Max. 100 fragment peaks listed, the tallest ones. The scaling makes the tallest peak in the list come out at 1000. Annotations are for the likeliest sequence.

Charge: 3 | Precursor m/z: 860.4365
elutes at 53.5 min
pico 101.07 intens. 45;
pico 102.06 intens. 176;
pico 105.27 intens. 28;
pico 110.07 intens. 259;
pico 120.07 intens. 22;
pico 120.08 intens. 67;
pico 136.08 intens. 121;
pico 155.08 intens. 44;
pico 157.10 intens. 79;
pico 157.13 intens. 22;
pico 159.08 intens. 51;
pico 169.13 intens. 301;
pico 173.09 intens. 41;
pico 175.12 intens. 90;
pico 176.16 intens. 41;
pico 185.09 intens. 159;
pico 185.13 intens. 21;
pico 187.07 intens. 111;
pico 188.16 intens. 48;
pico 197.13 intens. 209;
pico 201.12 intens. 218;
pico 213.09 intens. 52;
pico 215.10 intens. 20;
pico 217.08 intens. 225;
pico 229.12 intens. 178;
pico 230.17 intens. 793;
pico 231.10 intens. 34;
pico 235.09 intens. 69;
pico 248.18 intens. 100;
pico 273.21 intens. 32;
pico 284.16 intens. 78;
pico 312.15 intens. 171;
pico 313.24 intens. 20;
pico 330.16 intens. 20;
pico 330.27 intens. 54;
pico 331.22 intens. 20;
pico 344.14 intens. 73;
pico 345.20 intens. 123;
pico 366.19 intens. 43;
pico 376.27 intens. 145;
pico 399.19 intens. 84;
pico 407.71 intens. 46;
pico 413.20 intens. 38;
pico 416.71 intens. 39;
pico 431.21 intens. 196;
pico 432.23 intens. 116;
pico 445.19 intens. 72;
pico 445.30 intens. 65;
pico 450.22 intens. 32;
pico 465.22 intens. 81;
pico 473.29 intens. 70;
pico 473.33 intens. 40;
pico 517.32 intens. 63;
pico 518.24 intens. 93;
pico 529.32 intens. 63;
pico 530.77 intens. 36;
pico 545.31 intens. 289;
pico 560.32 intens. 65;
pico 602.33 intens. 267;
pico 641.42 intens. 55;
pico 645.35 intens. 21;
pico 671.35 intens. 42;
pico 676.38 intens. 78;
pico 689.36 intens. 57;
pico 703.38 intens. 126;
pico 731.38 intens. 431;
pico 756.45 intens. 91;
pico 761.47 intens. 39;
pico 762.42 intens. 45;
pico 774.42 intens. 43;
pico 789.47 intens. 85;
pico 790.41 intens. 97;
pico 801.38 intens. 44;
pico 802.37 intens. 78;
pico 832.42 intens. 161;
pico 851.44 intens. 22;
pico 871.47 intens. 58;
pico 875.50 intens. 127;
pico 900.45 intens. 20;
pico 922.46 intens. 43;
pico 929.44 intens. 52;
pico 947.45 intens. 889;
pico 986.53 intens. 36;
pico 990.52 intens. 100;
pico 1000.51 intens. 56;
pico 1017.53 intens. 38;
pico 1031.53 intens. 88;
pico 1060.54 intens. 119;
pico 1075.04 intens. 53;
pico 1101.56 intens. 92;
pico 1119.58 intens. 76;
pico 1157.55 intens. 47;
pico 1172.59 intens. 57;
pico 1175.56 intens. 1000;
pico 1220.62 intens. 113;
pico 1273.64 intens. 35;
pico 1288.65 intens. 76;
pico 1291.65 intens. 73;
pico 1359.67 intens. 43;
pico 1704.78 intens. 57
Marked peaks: 120.07 (y1+), 235.09 (y2+), 431.21 (y4+), 518.24 (y5+), 875.50 (y6+), 990.52 (y7+), 1119.58 (y8+), 1220.62 (y9+), 1291.65 (y10+), 345.20 (b1+), 432.23 (b2+), 545.31 (b3+), 602.33 (b4+), 731.38 (b5+), 832.42 (b6+), 947.45 (b7+), 1060.54 (b8+), 1175.56 (b9+), 1288.65 (b10+), 1031.53 (b15++), 1075.04 (b16++), 102.06 (y1-H2O+), 217.08 (y2-H2O+), 413.20 (y4-H2O+), 1101.56 (y8-H2O+), 1273.64 (y10-H2O+), 929.44 (b7-H2O+), 1157.55 (b9-H2O+), 517.32 (a3+), 703.38 (a5+), 155.08 (AT-H2O internal), 157.10 (SP-CO internal), 157.13 (IA-CO internal), 159.08 (GE-CO internal), 169.13 (PV-CO internal), 173.09 (AT internal), 185.09 (SP internal), 185.13 (IA internal), 187.07 (GE internal), 197.13 (PV internal), 201.12 (SL internal), 213.09 (ET-H2O internal), 215.10 (VD internal), 229.12 (DI internal), 231.10 (ET internal), 284.16 (SPV internal), 312.15 (PVD internal), 330.16 (TDI internal), 344.14 (DID internal), 399.19 (SPVD internal), 445.19 (TDID internal), 445.30 (K[TMT6plex]S internal), 473.29 (DK[TMT6plex] internal), 560.32 (DK[TMT6plex]S internal), 641.42 (K[TMT6plex]SPV internal), 689.36 (EDK[TMT6plex]S internal), 230.17 (whole tag)
Likeliest peptide: [TMT6plex]-DSLGETDIDIATEDK[TMT6plex]SPVDT (prob. 0.99)
Intensity explained: 77%; Backbone bonds with an ion: 18 of 19; Precursor neutral mass: 2578.288 Da

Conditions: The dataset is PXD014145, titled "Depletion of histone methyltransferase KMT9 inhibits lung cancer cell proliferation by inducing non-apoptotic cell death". The sample was obtained from Homo sapiens. Recorded for this sample: strain: A549; material: cells; time: 3 days after transfection; medium: DMEM with 10% fetal calf serum; mixed conditions: siControl and siKMT9alpha knock-down, 4 replicates each. The peptides come from proteins digested with trypsin. Acquired on Q Exactive with HCD.